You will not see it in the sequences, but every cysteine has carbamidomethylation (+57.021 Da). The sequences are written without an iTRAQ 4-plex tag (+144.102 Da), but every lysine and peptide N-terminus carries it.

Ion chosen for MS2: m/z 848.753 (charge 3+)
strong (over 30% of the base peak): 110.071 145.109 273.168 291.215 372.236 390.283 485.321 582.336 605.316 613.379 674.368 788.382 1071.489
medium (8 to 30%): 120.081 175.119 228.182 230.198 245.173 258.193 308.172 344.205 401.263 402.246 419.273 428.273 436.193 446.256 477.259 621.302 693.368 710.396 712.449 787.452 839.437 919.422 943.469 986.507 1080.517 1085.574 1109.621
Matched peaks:
175.119 y1 +R
621.302 y5
1071.489 y9
344.205 b2 +AQ
788.382 b6
919.422 b7 +M
110.071 immonium H
145.109 tag ion
First choice: AQWGSNMQVTLIPTHDSEVMR
P(correct): 0.90
Not ruled out: none found
Modified residues: only the fixed ones; Elemental formula: C106[13C]3H174N31[15N]O34S2; Calculated mass: 2543.2383 Da; Backbone bonds with an ion: 6 of 20; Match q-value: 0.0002; Species: Mus musculus; Precursor neutral mass: 2543.237 Da

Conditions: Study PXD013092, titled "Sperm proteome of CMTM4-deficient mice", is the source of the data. The origin of the sample is Mus musculus. The sample: material: sperm; itraq mix: Cmtm4 knockout and wild type. Proteins were digested with trypsin. The instrument used was Q Exactive.